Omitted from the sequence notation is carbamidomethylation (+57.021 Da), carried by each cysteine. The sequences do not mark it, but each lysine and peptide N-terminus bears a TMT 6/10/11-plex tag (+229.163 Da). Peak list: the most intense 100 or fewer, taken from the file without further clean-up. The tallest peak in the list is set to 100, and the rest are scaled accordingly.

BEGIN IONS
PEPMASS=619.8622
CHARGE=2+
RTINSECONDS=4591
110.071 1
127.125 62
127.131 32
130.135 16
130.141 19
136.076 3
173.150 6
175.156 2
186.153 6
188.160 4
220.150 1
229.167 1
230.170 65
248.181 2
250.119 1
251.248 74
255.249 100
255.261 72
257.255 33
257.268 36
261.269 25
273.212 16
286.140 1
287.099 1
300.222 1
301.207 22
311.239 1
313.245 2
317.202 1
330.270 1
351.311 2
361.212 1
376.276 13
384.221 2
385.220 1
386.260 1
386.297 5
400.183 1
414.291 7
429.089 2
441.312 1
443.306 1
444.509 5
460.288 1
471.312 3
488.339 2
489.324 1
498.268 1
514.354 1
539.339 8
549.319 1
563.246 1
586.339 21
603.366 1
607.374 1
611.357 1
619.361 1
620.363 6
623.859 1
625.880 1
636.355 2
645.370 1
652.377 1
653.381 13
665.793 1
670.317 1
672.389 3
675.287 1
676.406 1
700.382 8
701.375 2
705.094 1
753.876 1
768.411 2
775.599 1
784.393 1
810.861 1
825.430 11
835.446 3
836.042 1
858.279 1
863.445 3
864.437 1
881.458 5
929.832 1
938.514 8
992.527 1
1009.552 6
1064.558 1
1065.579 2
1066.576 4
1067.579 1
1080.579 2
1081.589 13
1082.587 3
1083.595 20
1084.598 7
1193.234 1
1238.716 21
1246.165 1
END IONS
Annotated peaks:
376.276,y1 +K
539.339,y2 +Y
653.381,y3 +N
768.411,y4 +D
825.430,y5 +G
938.514,y6 +L
301.207,b1 +A
414.291,b2 +L
471.312,b3 +G
586.339,b4 +D
700.382,b5 +N
863.445,b6 +Y
636.355,y3-NH3
273.212,a1
386.297,a2
672.389,a5
835.446,a6
1238.716,p
286.140,int. LGD
287.099,int. GDN
400.183,int. LGDN
136.076,Y immonium
230.170,cleaved tag
127.125,tag reporter
127.131,tag reporter
130.135,tag reporter
130.141,tag reporter
Interpretation: ALGDNYK, probability 0.99
Monoisotopic mass: 1237.7072 Da
Matched intensity: 43%
Cleavages seen: 6 of 6
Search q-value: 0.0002
Precursor neutral mass: 1237.710 Da
Residues whose order the peaks leave open: none

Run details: Organism of origin: Cyprinodon variegatus. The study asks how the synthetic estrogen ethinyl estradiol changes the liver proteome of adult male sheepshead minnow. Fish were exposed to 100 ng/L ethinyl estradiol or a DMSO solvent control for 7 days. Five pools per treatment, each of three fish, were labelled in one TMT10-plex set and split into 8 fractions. Sample conditions: run type: fraction series; material: liver; sex: male; TMT mix: 5 ethinyl estradiol 100 ng/L pools and 5 solvent control (DMSO) pools; time: 7 days exposure. The proteins underwent trypsin digestion. The measurements were made on LTQ Orbitrap Elite.